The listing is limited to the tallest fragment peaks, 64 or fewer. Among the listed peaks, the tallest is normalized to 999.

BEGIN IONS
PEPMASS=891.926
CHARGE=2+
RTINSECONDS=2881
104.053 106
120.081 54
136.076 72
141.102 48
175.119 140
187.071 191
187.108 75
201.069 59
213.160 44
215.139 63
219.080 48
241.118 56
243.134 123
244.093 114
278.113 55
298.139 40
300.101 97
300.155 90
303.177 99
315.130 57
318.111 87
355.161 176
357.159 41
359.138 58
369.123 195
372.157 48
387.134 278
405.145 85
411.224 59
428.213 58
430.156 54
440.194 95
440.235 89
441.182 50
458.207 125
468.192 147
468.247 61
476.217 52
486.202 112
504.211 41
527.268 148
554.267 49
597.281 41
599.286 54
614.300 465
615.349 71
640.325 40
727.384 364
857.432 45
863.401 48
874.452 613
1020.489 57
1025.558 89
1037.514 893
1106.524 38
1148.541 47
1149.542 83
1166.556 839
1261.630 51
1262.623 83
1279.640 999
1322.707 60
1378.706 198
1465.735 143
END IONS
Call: EGMSVLEYFISSHGAR, 99%
Modifications: none | Calculated monoisotopic mass: 1781.8407 Da | Explained intensity: 77% | Cleavages seen: 13 of 15 | Measured neutral mass: 1781.837 Da
Peak assignments: 104.053 is Imm-M, 120.081 is Imm-F, 136.076 is Imm-Y, 175.119 is y1, 187.071 is b2, 187.108 is internal SV, 201.069 is internal MS-H2O, 213.160 is internal VL, 215.139 is internal LE-CO, 219.080 is internal MS, 243.134 is internal LE, 300.101 is b3-H2O, 303.177 is y3, 318.111 is b3, 387.134 is b4-H2O, 405.145 is b4, 440.235 is y4, 476.217 is a5, 486.202 is b5-H2O, 504.211 is b5, 527.268 is y5, 599.286 is b6-H2O, 614.300 is y6, 640.325 is y11²⁺, 727.384 is y7, 857.432 is y8-NH3, 874.452 is y8, 1020.489 is y9-NH3, 1037.514 is y9, 1148.541 is y10-H2O, 1166.556 is y10, 1261.630 is y11-H2O, 1262.623 is y11-NH3, 1279.640 is y11, 1378.706 is y12, 1465.735 is y13

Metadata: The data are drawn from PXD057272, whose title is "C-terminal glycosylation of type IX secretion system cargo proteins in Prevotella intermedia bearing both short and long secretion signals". The sample was sourced from Prevotella intermedia ATCC 25611 = DSM 20706. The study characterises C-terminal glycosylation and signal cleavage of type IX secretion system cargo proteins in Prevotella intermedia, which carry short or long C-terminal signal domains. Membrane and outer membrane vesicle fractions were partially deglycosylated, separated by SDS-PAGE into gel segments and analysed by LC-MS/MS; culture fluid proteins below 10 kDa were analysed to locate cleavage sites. Conditions of this sample: strain: ATCC 25611; medium: brain-heart infusion and tryptic soy broth with hemin, vitamin K and cysteine; time: 24 h growth. Digest: trypsin. The spectra were recorded on Orbitrap Fusion Lumos.